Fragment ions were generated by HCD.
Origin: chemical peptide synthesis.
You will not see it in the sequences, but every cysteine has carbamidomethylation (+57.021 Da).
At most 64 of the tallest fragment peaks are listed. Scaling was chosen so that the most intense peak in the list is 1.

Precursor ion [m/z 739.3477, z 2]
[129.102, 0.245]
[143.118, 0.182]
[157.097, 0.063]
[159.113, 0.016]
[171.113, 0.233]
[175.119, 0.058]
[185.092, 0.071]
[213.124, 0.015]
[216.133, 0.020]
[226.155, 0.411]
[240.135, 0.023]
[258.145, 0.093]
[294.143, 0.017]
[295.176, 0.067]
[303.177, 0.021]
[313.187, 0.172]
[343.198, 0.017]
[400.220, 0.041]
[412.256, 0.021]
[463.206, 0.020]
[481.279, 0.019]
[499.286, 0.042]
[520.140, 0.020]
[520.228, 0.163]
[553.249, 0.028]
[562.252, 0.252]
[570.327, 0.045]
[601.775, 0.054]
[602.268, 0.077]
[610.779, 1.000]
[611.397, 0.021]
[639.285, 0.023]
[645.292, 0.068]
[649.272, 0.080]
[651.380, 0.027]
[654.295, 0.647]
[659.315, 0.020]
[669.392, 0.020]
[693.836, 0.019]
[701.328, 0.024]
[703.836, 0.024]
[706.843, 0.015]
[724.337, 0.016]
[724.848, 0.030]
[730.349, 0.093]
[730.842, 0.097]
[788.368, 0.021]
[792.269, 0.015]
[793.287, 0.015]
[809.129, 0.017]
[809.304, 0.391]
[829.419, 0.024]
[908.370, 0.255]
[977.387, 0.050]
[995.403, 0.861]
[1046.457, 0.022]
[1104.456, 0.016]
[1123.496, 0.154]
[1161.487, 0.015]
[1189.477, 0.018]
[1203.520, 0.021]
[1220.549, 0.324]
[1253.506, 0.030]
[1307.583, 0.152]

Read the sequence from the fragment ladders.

The precursor appears at m/z 739.3477 with charge 2+; its neutral mass is 1476.681 Da.

y series from the C-terminal end, starting value H2O + H+ (19.018):
y1 175.119: +156.101 = R
y2 303.177: +128.058 = Q
y3 463.206: +160.029 = C(+57.02)
y4 520.228: +57.022 = G
y5 649.272: +129.044 = E
y6 809.304: +160.032 = C(+57.02)
y7 908.370: +99.066 = V
y8 995.403: +87.033 = S
y9 1123.496: +128.093 = K
y10 1220.549: +97.053 = P
y11 1307.583: +87.034 = S
Last y ion to MH+: 170.11 = possibly A + V, or G + L/I (order not shown)

b ladder as read from the N-terminus, with a proton (1.007) as the base:
b2 171.113: +170.106 = possibly A + V, or G + L/I (order not shown)
b3 258.145: +87.032 = S
b(n) 570.327: +312.182 = residues left unassigned
b(n) 669.392: +99.065 = V
b(n) 829.419: +160.027 = C(+57.02)

From these steps alone: [170.106]SPKSVCEGCQR.

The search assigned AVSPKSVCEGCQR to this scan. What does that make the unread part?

AV weighs 170.106, for the gap of 170.106.
Whole peptide: calculated 1476.681 Da, measured 1476.681.

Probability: 0.99
Peaks accounted for:
143.118: a2
157.097: internal SP-CO
171.113: b2
175.119: y1
185.092: internal SP
216.133: internal KS
226.155: internal PK
240.135: b3-H2O
258.145: b3
295.176: internal SPK-H2O
303.177: y2
313.187: internal SPK
400.220: internal SPKS
412.256: internal VSPK
463.206: y3
520.228: y4
553.249: y9-H2O++
562.252: y9++
570.327: b6
601.775: y10-H2O++
602.268: y10-NH3++
610.779: y10++
645.292: y11-H2O++
649.272: y5
651.380: b7-H2O
654.295: y11++
669.392: b7
701.328: internal PKSVCE
703.836: y12++
730.349: precursor-H2O++
792.269: y6-NH3
809.304: y6
829.419: b8
908.370: y7
977.387: y8-H2O
995.403: y8
1123.496: y9
1203.520: y10-NH3
1220.549: y10
1307.583: y11